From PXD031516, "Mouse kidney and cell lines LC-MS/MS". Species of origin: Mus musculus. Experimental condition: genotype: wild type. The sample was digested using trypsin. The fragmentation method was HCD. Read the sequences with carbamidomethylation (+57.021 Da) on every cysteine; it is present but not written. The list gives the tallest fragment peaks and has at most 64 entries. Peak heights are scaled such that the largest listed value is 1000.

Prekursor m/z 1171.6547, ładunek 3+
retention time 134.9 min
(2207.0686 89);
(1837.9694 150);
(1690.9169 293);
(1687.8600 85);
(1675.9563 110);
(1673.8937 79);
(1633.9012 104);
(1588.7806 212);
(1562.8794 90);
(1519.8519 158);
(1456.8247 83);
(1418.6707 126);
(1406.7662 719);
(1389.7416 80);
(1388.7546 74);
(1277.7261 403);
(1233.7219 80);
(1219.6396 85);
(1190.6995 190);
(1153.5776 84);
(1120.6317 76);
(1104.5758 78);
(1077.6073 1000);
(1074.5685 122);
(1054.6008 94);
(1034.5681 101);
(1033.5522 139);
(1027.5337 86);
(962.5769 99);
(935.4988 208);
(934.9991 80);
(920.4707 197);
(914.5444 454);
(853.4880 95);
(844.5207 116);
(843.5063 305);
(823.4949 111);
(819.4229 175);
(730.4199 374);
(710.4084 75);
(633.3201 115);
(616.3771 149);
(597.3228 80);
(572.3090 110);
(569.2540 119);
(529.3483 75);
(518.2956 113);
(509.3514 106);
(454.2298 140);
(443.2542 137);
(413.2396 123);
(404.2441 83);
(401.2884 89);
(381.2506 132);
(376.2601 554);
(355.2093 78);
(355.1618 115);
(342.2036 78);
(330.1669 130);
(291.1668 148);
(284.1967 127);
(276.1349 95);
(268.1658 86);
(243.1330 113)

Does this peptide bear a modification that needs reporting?
Modifications to report: none.

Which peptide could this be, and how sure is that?
IIDTPGLLKPEQVSALFGNIESIYALNSQLLR (prob. 0.99)

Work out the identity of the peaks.
internal IE (243.1330), internal PGL (268.1658), internal GLL (284.1967), internal IDT (330.1669), b3 (342.2036), internal PEQ (355.1618), internal PGLL (381.2506), y3 (401.2884), b4 (443.2542), internal PEQV (454.2298), y4 (529.3483), b6 (597.3228), y5 (616.3771), b7 (710.4084), y6 (730.4199), b8 (823.4949), y7 (843.5063), y8 (914.5444), y9 (1077.6073), y10 (1190.6995), y11 (1277.7261), y12-H2O (1388.7546), y12-NH3 (1389.7416), y12 (1406.7662), y13 (1519.8519), b15 (1562.8794), y14 (1633.9012), y15-NH3 (1673.8937), b16 (1675.9563), y15 (1690.9169), y16 (1837.9694)

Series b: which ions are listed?
b3, b4, b6, b7, b8, b15 and b16.

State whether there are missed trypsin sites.
Zero missed sites.

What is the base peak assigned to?
That peak, m/z 1077.6073, is y9: the last 9 residues (YALNSQLLR), charge 1+.